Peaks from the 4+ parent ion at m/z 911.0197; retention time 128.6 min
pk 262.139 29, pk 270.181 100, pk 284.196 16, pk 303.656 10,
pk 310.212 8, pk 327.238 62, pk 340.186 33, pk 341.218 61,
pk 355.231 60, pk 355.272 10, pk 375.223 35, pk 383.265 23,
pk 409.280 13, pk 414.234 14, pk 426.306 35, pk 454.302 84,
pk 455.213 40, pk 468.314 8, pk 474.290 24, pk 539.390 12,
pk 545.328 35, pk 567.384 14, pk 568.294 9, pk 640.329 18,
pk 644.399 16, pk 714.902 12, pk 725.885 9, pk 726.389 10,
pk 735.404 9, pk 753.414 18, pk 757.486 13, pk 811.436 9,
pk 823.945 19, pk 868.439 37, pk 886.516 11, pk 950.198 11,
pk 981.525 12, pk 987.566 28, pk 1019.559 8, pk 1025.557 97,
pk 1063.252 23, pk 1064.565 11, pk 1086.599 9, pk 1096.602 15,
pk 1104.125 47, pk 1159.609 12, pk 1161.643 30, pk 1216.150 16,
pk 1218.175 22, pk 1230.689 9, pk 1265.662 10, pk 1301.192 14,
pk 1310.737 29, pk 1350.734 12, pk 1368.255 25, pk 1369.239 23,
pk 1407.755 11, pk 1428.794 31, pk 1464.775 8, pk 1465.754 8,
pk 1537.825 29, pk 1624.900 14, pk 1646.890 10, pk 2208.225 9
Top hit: AIGLVIPELN(+0.98)GKLDGAAQRVPVPTGSVTELVAVLDK
Probability correct: 0.95
Chemical formula: C163H278N42O51; Precursor mass error: +1.3 ppm; Matched intensity: 74%; From protein: Glyceraldehyde-3-phosphate dehydrogenase (gapC, Q8DVV3); Position in protein: 218-253; Species: Streptococcus mutans; Observed mass: 3640.050 Da; Order not fixed by the main ion series: A1-L4, P7-E8, G11-K12, G15-V20, P21-V22, P23-T24, G25-V27, D35-K36
Peak labels: {"262.139": "y2", "375.223": "y3", "474.290": "y4", "545.328": "y5", "644.399": "y6", "757.486": "y7", "886.516": "y8", "987.566": "y9", "1230.689": "y12", "1428.794": "y14", "714.902": "y14²⁺", "1624.900": "y16", "1104.125": "y22²⁺", "1161.643": "y23²⁺", "1218.175": "y24²⁺", "1310.737": "y26²⁺", "1368.255": "y27²⁺", "950.198": "y28³⁺", "1537.825": "y30²⁺", "1025.557": "y30³⁺", "1063.252": "y31³⁺", "355.231": "b4", "454.302": "b5", "567.384": "b6", "1369.239": "b28-H2O²⁺", "327.238": "a4", "426.306": "a5", "539.390": "a6", "270.181": "internal GLV", "284.196": "internal IGL", "310.212": "internal VIP", "340.186": "internal IPE", "383.265": "internal IGLV", "414.234": "internal LN(+0.98)GK", "455.213": "internal PELN(+0.98)", "640.329": "internal PELN(+0.98)GK"}

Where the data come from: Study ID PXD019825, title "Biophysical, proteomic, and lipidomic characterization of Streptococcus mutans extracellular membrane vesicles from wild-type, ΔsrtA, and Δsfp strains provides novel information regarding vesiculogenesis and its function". Sample: Streptococcus mutans serotype C. The sample: material: cytoplasmic membrane; medium: Terleckyj defined medium; genotype: wild type. Cleavage enzyme: trypsin. Acquisition instrument: Q Exactive HF.